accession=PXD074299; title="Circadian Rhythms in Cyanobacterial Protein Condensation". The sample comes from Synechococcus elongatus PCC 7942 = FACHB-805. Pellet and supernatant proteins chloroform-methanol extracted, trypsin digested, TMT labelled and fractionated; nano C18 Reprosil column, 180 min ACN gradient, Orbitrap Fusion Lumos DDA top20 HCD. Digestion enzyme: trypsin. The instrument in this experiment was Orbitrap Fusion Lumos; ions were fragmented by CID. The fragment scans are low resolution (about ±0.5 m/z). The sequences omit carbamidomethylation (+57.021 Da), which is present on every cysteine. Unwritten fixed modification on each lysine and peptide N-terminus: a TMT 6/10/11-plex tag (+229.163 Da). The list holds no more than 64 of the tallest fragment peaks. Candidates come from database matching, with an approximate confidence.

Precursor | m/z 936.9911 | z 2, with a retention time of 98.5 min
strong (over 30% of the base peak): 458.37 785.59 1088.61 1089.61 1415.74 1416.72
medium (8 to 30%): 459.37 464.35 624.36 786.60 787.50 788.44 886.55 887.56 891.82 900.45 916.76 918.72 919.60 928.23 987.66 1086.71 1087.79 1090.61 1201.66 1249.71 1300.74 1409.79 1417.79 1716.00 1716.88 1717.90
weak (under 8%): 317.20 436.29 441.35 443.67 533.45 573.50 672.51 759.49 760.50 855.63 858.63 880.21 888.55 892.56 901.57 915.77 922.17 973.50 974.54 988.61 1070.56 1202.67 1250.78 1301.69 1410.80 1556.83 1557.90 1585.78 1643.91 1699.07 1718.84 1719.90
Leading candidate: SFCYVSDLVDGLIR
Assignment confidence: confident, 99%
Modified residues: only the fixed ones
Molecular formula: C81[13C]4H134N19[15N]O25S
Monoisotopic mass: 1871.9654 Da
Intensity explained: 76%
Bonds covered: 12 of 13
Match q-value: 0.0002
Observed mass: 1871.968 Da
Order taken from the database: G11-L12
Labelled peaks: 317.20 b1, 436.29 a2, 441.35 y4-NH3, 458.37 y4, 459.37 y4 iso1, 464.35 b2, 573.50 y5, 624.36 b3, 672.51 y6, 759.49 a4, 785.59 y7, 786.60 y7 iso1, 858.63 a5, 886.55 b5, 887.56 b5 iso1, 900.45 y8, 901.57 y8 iso1, 928.23 p-H2O(2+), 973.50 b6, 974.54 b6 iso1, 987.66 y9, 988.61 y9 iso1, 1070.56 b7-H2O, 1086.71 y10, 1088.61 b7, 1089.61 b7 iso1, 1201.66 b8, 1202.67 b8 iso1, 1249.71 y11, 1250.78 y11 iso1, 1300.74 b9, 1301.69 b9 iso1, 1409.79 y12, 1410.80 y12 iso1, 1415.74 b10, 1416.72 b10 iso1, 1556.83 y13, 1585.78 b12, 1699.07 b13